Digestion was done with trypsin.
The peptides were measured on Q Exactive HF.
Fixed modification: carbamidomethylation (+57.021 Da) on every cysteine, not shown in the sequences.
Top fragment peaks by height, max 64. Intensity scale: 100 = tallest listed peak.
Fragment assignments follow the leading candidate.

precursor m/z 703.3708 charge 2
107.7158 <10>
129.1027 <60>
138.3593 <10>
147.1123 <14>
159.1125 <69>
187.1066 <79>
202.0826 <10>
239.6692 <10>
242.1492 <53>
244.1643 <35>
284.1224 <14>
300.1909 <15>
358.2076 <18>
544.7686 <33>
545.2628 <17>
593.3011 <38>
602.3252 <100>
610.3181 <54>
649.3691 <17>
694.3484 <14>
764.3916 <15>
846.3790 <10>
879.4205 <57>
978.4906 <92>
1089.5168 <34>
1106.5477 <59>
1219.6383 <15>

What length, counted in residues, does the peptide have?
12 amino acid residues.

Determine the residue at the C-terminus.
Lysine, i.e. K.

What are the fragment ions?
147.11 → y1 +K
244.16 → y2 +P
358.21 → y3 +N
649.37 → y5 +YK
764.39 → y6 +D
879.42 → y7 +D
978.49 → y8 +V
1106.55 → y9 +Q
1219.64 → y10 +L
610.32 → y10^2
187.11 → b2 +SV
300.19 → b3 +L
129.10 → y1-18
1089.52 → y9-17
544.77 → y9-18^2
545.26 → y9-17^2
159.11 → a2
242.15 → internal LQ

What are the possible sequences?
SVLQVDDYKNPK, probability 99%

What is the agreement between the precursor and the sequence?
Calculated m/z 703.3697 implies an error of +1.5 ppm.